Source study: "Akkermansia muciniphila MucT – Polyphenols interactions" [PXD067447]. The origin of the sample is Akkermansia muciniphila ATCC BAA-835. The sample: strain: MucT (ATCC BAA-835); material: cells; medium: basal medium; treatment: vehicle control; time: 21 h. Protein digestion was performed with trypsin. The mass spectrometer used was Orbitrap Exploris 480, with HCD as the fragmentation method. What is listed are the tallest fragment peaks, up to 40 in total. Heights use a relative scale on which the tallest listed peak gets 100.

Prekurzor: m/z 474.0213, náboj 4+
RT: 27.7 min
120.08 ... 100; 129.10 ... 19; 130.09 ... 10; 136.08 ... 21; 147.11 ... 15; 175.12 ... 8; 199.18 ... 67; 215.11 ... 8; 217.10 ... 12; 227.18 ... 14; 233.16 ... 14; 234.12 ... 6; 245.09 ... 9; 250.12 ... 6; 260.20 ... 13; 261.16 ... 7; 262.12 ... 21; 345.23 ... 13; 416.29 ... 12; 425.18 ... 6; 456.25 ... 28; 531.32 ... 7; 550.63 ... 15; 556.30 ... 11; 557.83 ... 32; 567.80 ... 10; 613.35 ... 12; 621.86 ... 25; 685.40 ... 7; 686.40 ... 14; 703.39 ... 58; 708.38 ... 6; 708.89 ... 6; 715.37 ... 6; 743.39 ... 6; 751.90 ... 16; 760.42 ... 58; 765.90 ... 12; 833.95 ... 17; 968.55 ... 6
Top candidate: LIFNYQGERLKDGVLK
Reliability: confident
Competing matches: none
Chemical formula: C87H141N23O24
Monoisotopic mass: 1892.0520 Da
Precursor error: +2.2 ppm
Matched intensity: 81%
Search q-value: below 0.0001
From protein: Enoyl-[acyl-carrier-protein] reductase [NADH] (Amuc_1642, B2UM18)
Residues: 37-52
Organism: Akkermansia muciniphila
Observed mass: 1892.056 Da
Residues whose order the peaks leave open: G7-K11, G13-V14
Assignments: 120.08 is imm F, 199.18 is a2, 760.42 is y13^2, 703.39 is y12^2, 557.83 is y10^2, 456.25 is internal-GERL, 621.86 is y11^2, 262.12 is internal-FN, 136.08 is imm Y, 129.10 is y1-18, 833.95 is y14^2, 751.90 is y13-17^2, 147.11 is y1, 233.16 is internal-IF-28, 227.18 is b2, 260.20 is y2, 613.35 is y11-17^2, 416.29 is y4, 556.30 is y14^3, 130.09 is y1-17, 531.32 is y5, 261.16 is internal-IF, 234.12 is internal-FN-28, 425.18 is internal-FNY